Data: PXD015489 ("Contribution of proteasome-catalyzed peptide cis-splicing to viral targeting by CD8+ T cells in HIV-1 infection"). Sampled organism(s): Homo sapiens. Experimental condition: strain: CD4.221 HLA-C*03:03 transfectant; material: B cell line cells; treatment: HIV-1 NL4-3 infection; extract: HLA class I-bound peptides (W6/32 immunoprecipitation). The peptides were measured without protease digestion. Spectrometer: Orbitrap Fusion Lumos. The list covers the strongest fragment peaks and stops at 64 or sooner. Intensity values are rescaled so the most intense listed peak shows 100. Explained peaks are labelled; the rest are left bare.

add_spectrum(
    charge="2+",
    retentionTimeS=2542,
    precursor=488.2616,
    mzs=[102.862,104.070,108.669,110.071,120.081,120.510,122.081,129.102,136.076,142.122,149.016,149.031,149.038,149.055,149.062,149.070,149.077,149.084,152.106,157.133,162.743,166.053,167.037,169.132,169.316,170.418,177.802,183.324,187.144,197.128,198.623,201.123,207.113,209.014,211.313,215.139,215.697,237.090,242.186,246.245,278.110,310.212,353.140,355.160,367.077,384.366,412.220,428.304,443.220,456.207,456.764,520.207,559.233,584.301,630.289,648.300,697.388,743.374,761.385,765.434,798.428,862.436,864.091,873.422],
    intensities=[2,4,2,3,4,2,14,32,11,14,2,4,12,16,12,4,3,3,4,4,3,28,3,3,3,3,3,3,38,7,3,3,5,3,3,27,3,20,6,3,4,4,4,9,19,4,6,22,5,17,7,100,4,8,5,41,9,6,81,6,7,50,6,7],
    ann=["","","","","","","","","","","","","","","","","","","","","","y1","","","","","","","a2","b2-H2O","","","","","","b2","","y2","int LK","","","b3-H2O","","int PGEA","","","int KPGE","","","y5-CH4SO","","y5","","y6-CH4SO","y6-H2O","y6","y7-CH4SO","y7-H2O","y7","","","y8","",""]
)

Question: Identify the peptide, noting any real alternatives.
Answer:
1. LTLKPGEAM[Oxidation]	0.99

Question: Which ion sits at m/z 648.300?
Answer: m/z 648.300 is due to y6, that is, the last 6 residues (KPGEAM), charge 1+.